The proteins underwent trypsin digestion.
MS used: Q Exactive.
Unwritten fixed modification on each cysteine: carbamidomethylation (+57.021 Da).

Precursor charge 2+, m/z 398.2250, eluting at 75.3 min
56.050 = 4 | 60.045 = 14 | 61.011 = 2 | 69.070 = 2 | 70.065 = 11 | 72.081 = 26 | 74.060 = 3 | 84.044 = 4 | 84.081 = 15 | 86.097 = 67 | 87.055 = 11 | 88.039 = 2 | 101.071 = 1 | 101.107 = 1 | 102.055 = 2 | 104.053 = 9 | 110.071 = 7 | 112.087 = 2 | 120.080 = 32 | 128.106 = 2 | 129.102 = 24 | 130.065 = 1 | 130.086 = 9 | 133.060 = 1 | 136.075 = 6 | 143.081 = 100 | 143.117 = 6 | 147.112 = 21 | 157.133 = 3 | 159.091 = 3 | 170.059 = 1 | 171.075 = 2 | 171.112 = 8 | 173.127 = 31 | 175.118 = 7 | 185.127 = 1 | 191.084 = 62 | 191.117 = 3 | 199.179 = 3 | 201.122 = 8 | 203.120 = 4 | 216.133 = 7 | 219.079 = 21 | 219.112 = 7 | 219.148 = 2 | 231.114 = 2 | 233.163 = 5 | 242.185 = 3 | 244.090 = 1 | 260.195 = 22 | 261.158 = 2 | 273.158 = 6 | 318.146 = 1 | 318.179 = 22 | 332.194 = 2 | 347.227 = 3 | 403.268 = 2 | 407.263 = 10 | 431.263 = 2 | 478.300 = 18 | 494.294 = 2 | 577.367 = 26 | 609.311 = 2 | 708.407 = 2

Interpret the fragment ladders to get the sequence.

With a charge of 2+, the precursor at m/z 398.2250 amounts to 794.435 Da as a neutral molecule.

y series, read from the C-terminus, starting from water plus a proton (19.018):
y1 147.112: +128.094 = K
y2 260.195: +113.083 = L/I
y3 407.263: +147.068 = F
y4 478.300: +71.037 = A
y5 577.367: +99.067 = V
y6 708.407: +131.040 = M
Delta (MH+ - last y): 87.04 = S

The b ladder begins at 1.007 (a proton) and is read from the N-terminus:
b2 219.079: +218.072 = a gap that could be A + M(+15.99), or M + S
b3 318.146: +99.067 = V

The matching sequence is SMVAFLK, which has a calculated mass of 794.436 Da. These steps cannot tell L from I.

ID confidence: 99%
Fragment assignments: [(60.045, "a(1)"), (72.081, "Imm-V"), (84.081, "Imm-K-NH3"), (86.097, "Imm-L/I"), (101.107, "Imm-K"), (104.053, "Imm-M"), (120.080, "Imm-F"), (129.102, "y(1)-H2O"), (130.086, "y(1)-NH3"), (143.117, "internal VA-CO"), (147.112, "y(1)"), (171.112, "internal VA"), (191.084, "a(2)"), (191.117, "internal AF-CO"), (203.120, "internal MV-CO"), (219.079, "b(2)"), (219.112, "internal AF"), (231.114, "internal MV"), (233.163, "internal FL-CO"), (242.185, "y(2)-H2O"), (260.195, "y(2)"), (261.158, "internal FL"), (318.146, "b(3)"), (318.179, "internal VAF"), (332.194, "internal AFL"), (407.263, "y(3)"), (431.263, "internal VAFL"), (478.300, "y(4)"), (577.367, "y(5)"), (708.407, "y(6)")]